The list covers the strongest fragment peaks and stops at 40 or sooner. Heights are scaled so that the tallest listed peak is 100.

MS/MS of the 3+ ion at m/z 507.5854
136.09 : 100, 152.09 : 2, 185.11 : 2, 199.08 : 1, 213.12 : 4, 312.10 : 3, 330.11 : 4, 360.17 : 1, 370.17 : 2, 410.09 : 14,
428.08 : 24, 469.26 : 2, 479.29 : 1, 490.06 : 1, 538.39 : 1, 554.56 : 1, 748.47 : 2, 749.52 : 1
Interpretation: no reliable match
Neutral mass: 1519.734 Da

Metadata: Organism(s): Mus musculus. The spectra were recorded on Orbitrap Fusion Lumos. Expect fragment mass errors of up to 0.5 m/z.